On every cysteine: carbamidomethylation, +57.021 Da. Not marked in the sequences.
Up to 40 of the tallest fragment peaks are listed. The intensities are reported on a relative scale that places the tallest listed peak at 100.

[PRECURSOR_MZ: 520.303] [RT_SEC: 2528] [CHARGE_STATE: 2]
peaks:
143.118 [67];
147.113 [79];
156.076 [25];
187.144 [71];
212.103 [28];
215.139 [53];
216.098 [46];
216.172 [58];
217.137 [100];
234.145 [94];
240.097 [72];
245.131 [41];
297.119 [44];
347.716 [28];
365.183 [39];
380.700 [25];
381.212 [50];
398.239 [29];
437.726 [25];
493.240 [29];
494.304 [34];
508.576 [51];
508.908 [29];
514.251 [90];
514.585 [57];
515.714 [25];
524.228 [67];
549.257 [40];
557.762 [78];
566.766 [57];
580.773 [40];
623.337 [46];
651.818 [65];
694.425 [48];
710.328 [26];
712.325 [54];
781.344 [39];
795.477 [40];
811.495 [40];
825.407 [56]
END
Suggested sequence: MITPLVTKH
Match confidence: 0.90
Modifications: none
Matched intensity: 16%
Bonds covered: 3 of 8
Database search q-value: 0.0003
Source protein: Guanidinoacetate N-methyltransferase (GAMT, Q2TBQ3)
Location: 228-236
Taxon: Bos taurus
Stretches of unproven order: M1-I2, P4-K8
Ions assigned: y1 156.076, a2 217.137, b2 245.131, y6(2+) 347.716, y7(2+) 398.239, y6 694.425, y7 795.477

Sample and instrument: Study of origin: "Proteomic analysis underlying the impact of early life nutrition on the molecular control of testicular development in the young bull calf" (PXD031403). Sample organism: Bos taurus. Experimental condition: material: testes parenchyma. Digested with trypsin. Fragmentation was carried out by HCD, with Q Exactive as the instrument.